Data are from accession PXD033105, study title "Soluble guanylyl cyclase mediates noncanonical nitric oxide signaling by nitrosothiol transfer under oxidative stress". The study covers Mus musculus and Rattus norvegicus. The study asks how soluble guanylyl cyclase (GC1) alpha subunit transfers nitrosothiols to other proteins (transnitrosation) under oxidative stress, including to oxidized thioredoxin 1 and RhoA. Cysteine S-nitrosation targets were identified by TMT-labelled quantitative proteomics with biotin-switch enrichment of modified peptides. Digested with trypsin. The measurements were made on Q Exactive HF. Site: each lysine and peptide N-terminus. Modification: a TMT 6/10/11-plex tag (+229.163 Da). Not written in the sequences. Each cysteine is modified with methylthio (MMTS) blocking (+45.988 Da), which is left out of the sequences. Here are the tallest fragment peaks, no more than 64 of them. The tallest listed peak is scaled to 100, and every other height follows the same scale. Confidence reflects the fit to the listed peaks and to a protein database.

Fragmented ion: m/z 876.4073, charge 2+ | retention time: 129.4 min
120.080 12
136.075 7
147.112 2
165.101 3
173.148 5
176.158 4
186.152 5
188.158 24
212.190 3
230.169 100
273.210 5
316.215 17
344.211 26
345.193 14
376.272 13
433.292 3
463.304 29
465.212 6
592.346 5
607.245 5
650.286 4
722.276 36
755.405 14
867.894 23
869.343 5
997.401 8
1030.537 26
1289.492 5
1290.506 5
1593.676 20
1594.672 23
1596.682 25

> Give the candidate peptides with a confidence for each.
NCNDFQYESK
P(correct): 99%

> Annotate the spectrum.
whole tag (230.169); b4 (722.276); y2 (463.304); y6 (1030.537); b1 (344.211); p-NH3^2+ (867.894); a1 (316.215); y4 (755.405); y1 (376.272); imm F (120.080); b6 (997.401); imm Y (136.075); a2 (465.212); y3 (592.346); b8 M+1 (1290.506); b8 (1289.492); b3 (607.245); b5 (869.343)

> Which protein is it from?
14-3-3 protein eta (Ywhah, P68510, Mus musculus), residues 111 to 120 (not unique: other genes encoding it, 1).